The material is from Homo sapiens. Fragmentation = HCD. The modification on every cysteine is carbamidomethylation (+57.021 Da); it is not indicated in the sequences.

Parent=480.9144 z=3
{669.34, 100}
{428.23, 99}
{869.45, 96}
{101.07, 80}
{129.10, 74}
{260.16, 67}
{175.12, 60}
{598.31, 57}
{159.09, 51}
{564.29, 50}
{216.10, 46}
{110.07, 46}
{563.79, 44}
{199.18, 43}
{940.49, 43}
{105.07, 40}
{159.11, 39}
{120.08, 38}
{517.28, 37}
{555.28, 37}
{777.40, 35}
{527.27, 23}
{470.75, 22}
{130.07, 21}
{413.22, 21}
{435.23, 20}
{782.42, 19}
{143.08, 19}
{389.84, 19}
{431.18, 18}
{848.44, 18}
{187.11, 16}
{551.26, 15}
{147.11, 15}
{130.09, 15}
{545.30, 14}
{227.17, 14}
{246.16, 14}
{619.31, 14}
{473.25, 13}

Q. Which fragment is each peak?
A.
  175.12 y1
  413.22 y3
  527.27 y4
  598.31 y5
  669.34 y6
  782.42 y7
  869.45 y8
  435.23 y8^2+
  940.49 y9
  470.75 y9^2+
  563.79 y10^2+
  187.11 b2
  555.28 y10-17^2+
  619.31 y11-17^2+
  159.11 a2
  143.08 int. AA
  216.10 int. SQ
  101.07 imm. Q
  110.07 imm. H
  159.09 imm. W
  564.29 y10^2+ isotope

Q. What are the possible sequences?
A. VSQWASLAANHTR
Confidence: confident, 99%

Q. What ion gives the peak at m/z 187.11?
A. Identity of m/z 187.11: b2 - the first 2 residues (VS), charge 1+.

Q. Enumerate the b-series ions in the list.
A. b2.

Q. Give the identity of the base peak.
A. The annotation at m/z 669.34 is y6, which stands for the last 6 residues (AANHTR), charge 1+.

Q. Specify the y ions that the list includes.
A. y1, y3, y4, y5, y6, y7, y8, y9 and y10.